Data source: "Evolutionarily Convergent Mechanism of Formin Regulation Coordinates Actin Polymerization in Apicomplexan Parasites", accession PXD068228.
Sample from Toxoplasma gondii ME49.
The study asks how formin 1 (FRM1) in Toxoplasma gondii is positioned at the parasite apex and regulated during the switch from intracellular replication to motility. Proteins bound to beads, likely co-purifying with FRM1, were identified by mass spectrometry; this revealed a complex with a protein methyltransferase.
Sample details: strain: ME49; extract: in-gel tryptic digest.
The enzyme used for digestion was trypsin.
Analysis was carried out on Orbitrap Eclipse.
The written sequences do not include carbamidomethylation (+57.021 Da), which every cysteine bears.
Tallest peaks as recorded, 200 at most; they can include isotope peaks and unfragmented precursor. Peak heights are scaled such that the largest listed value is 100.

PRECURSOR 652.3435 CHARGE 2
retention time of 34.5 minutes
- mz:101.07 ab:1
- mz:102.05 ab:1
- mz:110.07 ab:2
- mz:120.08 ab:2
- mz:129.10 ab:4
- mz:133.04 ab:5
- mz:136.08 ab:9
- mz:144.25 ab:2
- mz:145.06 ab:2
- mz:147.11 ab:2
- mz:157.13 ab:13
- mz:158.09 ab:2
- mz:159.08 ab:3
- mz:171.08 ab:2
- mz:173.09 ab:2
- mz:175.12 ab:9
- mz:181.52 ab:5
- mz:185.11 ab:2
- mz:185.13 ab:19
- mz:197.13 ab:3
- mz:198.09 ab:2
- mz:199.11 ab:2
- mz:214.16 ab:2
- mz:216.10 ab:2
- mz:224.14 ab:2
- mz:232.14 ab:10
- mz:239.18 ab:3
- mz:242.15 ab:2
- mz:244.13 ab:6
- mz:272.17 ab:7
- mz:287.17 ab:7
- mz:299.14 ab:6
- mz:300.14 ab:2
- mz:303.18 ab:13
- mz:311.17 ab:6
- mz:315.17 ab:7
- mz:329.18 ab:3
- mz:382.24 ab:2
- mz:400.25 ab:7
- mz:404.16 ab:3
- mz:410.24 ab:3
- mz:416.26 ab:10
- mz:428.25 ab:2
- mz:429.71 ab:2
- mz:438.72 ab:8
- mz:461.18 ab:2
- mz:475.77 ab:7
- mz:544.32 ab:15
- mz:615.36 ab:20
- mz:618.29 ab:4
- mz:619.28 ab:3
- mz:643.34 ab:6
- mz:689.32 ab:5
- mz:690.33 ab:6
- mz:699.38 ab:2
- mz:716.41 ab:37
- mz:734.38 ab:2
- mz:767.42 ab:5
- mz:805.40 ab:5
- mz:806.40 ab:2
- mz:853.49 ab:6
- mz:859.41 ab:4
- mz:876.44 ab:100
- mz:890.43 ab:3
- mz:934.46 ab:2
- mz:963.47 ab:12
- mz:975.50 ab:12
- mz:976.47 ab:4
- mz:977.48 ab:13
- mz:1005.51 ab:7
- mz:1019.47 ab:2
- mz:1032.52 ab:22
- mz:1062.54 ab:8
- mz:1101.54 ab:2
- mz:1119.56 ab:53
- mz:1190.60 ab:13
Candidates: {"IASGVCTAQIAGR": 0.99}
PTMs: only the fixed ones; Molecular formula: C53H94N18O18S; Bond coverage: 12 of 12; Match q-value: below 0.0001; Protein: Signal recognition particle domain protein (TGME49_236140, S8ETE6); Species: Toxoplasma gondii; Measured neutral mass: 1302.672 Da; Residues the ladder does not order: none
Labelled peaks: imm Q 101.07, imm C(cam) 133.04, int SG 145.06, a2 157.13, y1-NH3 158.09, int AS 159.08, int TA 173.09, y1 175.12, b2 185.13, int ASG-H2O 198.09, int QI-CO 214.16, int ASG 216.10, y2 232.14, int QI 242.15, int SGV 244.13, y3 303.18, b4-H2O 311.17, int ASGV 315.17, b4 329.18, a5 400.25, int SGVC 404.16, b5-H2O 410.24, y4 416.26, b5 428.25, y8-H2O(2+) 429.71, y8(2+) 438.72, int CTAQ 461.18, y5 544.32, y6 615.36, precursor-H2O(2+) 643.34, b7 689.32, y7-NH3 699.38, y7 716.41, y8-NH3 859.41, y8 876.44, y9 975.50, y10 1032.52, y11-H2O 1101.54, y11 1119.56, y12 1190.60